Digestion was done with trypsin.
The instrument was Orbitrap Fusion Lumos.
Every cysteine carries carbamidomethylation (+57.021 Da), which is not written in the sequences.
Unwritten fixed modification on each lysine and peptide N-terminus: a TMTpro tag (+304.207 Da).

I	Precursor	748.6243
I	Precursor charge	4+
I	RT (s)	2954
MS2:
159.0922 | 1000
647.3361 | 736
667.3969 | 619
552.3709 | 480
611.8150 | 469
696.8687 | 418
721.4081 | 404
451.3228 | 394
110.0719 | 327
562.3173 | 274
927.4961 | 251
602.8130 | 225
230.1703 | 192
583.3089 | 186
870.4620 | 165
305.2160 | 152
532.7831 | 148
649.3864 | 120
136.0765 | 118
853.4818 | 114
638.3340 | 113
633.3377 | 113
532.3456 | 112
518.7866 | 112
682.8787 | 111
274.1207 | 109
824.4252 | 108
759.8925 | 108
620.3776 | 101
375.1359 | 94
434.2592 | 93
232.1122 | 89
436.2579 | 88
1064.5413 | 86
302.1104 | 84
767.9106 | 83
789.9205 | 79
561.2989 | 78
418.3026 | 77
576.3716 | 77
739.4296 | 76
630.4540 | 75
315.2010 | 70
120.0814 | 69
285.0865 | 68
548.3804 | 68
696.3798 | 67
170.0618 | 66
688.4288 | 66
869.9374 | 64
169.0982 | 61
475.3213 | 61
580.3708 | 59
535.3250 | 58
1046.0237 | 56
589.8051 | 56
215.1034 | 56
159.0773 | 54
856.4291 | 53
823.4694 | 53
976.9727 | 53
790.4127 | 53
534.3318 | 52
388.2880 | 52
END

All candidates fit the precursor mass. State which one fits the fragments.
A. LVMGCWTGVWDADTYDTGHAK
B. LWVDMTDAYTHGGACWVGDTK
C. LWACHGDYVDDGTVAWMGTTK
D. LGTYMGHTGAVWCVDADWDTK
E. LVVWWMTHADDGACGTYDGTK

D: LGTYMGHTGAVWCVDADWDTK.

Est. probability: 99%
Fragment ions: 159.0922 [imm(W)] | 647.3361 [b10(2+)] | 667.3969 [y3] | 552.3709 [y2] | 611.8150 [b9(2+)] | 696.8687 [b11(2+)] | 451.3228 [y1] | 110.0719 [imm(H)] | 927.4961 [b6] | 602.8130 [b9-H2O(2+)] | 583.3089 [b8(2+)] | 870.4620 [b5] | 305.2160 [whole tag] | 532.7831 [b7(2+)] | 649.3864 [y3-H2O] | 136.0765 [imm(Y)] | 853.4818 [y4] | 638.3340 [b10-H2O(2+)] | 375.1359 [internal CVD] | 1064.5413 [b7] | 789.9205 [b12(2+)] | 418.3026 [b1] | 576.3716 [b3] | 739.4296 [b4] | 548.3804 [a3] | 869.9374 [b13(2+)] | 475.3213 [b2] | 215.1034 [internal VD] | 159.0773 [internal GT] | 976.9727 [b15(2+)]